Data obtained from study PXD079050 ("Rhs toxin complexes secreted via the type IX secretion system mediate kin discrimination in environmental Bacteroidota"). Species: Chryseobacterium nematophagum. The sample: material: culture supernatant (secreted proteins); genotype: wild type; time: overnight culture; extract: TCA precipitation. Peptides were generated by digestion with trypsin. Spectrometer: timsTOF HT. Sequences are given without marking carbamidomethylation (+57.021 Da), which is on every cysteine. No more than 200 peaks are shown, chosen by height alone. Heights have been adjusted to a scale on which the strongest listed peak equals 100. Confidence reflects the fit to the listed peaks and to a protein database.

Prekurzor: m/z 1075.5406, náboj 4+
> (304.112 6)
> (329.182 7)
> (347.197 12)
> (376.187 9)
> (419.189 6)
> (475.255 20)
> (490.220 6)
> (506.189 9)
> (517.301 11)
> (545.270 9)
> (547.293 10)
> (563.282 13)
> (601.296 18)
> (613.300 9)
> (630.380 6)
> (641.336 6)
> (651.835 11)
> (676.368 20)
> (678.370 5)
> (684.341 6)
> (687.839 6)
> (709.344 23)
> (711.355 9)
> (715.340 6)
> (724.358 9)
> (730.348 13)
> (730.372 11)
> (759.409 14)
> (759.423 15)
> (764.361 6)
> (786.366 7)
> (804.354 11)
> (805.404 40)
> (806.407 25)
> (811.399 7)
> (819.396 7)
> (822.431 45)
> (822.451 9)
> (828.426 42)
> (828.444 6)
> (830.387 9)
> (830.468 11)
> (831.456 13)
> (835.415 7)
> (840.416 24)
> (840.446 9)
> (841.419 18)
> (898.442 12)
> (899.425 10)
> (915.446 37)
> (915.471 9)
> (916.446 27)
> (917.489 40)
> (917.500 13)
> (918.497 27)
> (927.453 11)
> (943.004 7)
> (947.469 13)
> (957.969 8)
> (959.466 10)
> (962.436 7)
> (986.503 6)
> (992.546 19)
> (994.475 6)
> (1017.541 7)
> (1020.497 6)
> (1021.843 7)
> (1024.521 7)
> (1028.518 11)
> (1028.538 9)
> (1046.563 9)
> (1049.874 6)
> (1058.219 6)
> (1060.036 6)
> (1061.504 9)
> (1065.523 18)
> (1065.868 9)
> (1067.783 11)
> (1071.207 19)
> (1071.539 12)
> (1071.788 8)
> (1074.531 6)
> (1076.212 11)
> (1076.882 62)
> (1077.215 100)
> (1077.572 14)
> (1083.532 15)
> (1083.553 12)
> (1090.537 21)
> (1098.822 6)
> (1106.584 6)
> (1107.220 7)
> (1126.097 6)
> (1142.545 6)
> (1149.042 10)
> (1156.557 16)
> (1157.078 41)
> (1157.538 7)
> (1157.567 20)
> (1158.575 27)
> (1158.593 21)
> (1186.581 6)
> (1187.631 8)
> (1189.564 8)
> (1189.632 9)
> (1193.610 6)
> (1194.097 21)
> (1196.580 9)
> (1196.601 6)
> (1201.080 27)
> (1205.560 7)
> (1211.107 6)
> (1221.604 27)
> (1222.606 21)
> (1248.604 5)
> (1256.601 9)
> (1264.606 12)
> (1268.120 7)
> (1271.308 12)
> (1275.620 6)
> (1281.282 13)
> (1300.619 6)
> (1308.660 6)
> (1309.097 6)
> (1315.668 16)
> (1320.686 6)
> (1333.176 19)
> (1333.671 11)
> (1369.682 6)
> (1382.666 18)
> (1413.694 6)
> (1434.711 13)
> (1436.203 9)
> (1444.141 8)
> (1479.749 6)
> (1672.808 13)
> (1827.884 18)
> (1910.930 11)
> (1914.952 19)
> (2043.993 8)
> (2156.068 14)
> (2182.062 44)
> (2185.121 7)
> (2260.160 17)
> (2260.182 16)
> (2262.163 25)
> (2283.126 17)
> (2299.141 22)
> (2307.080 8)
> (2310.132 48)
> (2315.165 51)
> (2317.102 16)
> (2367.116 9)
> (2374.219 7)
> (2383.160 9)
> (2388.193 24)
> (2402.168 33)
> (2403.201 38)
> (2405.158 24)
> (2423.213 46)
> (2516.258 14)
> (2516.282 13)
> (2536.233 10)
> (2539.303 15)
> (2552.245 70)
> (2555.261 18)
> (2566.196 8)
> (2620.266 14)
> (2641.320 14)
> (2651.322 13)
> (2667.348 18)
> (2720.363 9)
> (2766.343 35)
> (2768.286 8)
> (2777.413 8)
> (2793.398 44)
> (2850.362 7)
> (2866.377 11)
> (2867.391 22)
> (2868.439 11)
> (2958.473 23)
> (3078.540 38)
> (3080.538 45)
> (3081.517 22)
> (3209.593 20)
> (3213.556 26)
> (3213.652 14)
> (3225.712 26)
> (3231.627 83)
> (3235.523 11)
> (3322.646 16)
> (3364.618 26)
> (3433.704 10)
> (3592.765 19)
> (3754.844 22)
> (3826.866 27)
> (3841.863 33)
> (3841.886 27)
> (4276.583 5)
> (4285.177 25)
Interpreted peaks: 822.431 (y8), 805.404 (y8-NH3), 3078.540 (b28), 2766.343 (b25), 1221.604 (y12), 3364.618 (b31), 806.407 (y8-NH3 13C), 709.344 (y7), 1222.606 (y12 13C), 475.255 (y5), 992.546 (y10), 2260.160 (b21), 2641.320 (y24), 917.500 (y9-H2O), 2651.322 (b24), 947.469 (y18-NH3++), 1434.711 (y14), 1264.606 (y23++), 1910.930 (y18), 651.835 (y13-H2O++), 2536.233 (b23), 547.293 (b5), 1061.504 (y20-NH3++), 830.387 (b8-NH3), 376.187 (y4), 1320.686 (y13), 1106.584 (y11), 1186.581 (b22-NH3++), 1020.497 (y19++)
Best candidate: VFNVSDNANPSLISEAIFNKVEFN[Deamidated]DVNVDNGILYAVGGDK - 25% or VFNVSDNANPSLISEAIFNKVEFNDVNVDNGILYAVGGDK as its M+1 isotope - 20% or VFNVSDNANPSLISEAIFN[Deamidated]KVEFNDVNVDNGILYAVGGDK - 15% or VFNVSDNAN[Deamidated]PSLISEAIFNKVEFNDVNVDNGILYAVGGDK - 5% or something unlisted - 35%